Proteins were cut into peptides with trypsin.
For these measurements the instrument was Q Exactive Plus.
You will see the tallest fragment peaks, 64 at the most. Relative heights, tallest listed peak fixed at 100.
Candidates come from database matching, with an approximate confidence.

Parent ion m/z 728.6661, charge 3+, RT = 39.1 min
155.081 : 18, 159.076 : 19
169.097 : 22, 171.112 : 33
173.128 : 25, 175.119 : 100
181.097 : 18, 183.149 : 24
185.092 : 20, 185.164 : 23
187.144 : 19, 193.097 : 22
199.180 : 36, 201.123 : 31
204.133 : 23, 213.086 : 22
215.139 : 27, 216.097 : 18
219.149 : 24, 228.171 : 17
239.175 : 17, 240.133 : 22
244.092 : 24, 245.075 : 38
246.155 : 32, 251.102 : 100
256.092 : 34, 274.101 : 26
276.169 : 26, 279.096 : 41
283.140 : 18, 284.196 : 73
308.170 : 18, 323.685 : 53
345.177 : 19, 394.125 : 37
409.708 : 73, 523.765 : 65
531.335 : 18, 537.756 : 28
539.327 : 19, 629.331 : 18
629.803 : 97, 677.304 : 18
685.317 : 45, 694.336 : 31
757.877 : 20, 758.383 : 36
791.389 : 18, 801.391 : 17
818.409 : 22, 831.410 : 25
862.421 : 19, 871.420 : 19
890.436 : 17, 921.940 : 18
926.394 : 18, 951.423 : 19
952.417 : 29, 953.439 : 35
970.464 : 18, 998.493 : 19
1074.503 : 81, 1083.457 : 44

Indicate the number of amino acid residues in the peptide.
Peptide length = 18 residues.

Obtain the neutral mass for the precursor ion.
2182.976 Da; that is (m/z − 1.00728) times 3.

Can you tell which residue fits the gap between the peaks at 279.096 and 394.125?
Gap 115.029: aspartate (D), residue mass 115.027.

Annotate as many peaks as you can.
y1 at 175.119 | a2 at 251.102 | b2 at 279.096 | y5^2+ at 323.685 | b3 at 394.125 | y7^2+ at 409.708 | y9^2+ at 523.765 | y4 at 531.335 | y5-NH3 at 629.331 | y11^2+ at 629.803 | y12-NH3^2+ at 685.317 | y13^2+ at 757.877 | y13^2+ iso1 at 758.383 | y7-NH3 at 801.391 | y7 at 818.409 | y14^2+ at 831.410 | b7 at 926.394 | y16^2+ at 953.439

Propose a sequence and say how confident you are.
#1 DYDEFKQPDIDGDDRISR	almost certain